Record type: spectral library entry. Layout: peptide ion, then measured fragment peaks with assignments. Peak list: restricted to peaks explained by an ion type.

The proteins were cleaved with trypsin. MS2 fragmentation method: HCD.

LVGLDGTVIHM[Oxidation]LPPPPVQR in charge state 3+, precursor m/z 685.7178
175.119 (I=36) y1
185.165 (I=94) a2
197.128 (I=8) int PV
201.123 (I=10) int TV
213.160 (I=35) b2
228.134 (I=10) int VQ
270.181 (I=20) b3
395.732 (I=10) y7^2
594.327 (I=9) y10^2
596.357 (I=11) y5
693.408 (I=20) y6
700.396 (I=12) y12^2
779.438 (I=8) y14^2
790.459 (I=100) y7
836.938 (I=12) y15^2
890.000 (I=24) y17-CH4SO^2
903.548 (I=19) y8
922.000 (I=32) y17^2
971.528 (I=7) y18^2
986.579 (I=9) y9-CH4SO
1050.585 (I=9) y9
1123.642 (I=11) y10-CH4SO
1187.635 (I=10) y10
Estimated confidence: very high

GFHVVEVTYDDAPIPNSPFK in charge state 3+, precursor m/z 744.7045
120.081 (I=4) imm(F)
129.102 (I=7) y1-H2O
130.086 (I=2) y1-NH3
136.076 (I=46) imm(Y)
147.113 (I=7) y1
173.128 (I=2) int VT-CO
183.149 (I=31) int PI-CO
201.123 (I=7) int VT
211.144 (I=11) int PI
212.103 (I=3) int PN
229.117 (I=3) int VE
231.061 (I=4) int DD
237.123 (I=9) int TY-CO
251.102 (I=2) int YD-CO
265.119 (I=5) int TY
279.098 (I=7) int YD
299.135 (I=6) int PNS
324.148 (I=3) b3-H2O
342.156 (I=13) b3
345.186 (I=7) y6^2
380.146 (I=6) int TYD
391.234 (I=14) y3
394.125 (I=12) int YDD
413.233 (I=3) a4
426.223 (I=2) b8-H2O^2
435.230 (I=2) b8^2
441.224 (I=14) b4
450.252 (I=6) y8^2
478.267 (I=8) y4
495.172 (I=6) int TYDD
507.758 (I=2) b9-H2O^2
509.270 (I=2) int PIPNS
512.298 (I=2) a5
540.294 (I=12) b5
592.308 (I=4) y5
641.340 (I=2) a6
669.336 (I=20) b6
689.362 (I=100) y6
740.408 (I=4) a7
768.404 (I=24) b7
802.446 (I=8) y7
851.441 (I=17) b8-H2O
869.452 (I=16) b8
899.499 (I=59) y8
1014.499 (I=3) y18^2
1085.552 (I=4) y10
1147.545 (I=2) b10
1200.602 (I=4) y11
1262.565 (I=7) b11
1315.607 (I=2) b12-H2O
1333.605 (I=9) b12
Estimated confidence: very high

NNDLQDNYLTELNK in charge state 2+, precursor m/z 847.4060
129.102 (I=33) y1-H2O
130.086 (I=10) y1-NH3
136.076 (I=12) imm(Y)
147.113 (I=20) y1
201.098 (I=7) a2
212.066 (I=37) b2-NH3
229.093 (I=91) b2
230.075 (I=14) int ND
231.098 (I=6) int TE
242.150 (I=10) int LQ
244.094 (I=6) int QD
244.130 (I=11) y2-NH3
261.156 (I=43) y2
327.093 (I=36) b3-NH3
343.162 (I=7) int NDL
344.120 (I=100) b3
374.241 (I=30) y3
393.142 (I=8) int DNY
429.209 (I=7) a4
440.176 (I=9) b4-NH3
457.203 (I=17) b4
503.282 (I=28) y4
506.224 (I=6) int DNYL
604.332 (I=51) y5
717.417 (I=32) y6
880.484 (I=18) y7
960.373 (I=9) b8-NH3
994.525 (I=26) y8
1092.522 (I=8) y9-NH3
1109.549 (I=59) y9
1219.597 (I=9) y10-H2O
1220.584 (I=29) y10-NH3
1237.608 (I=46) y10
1350.692 (I=23) y11
1465.713 (I=16) y12
Estimated confidence: very high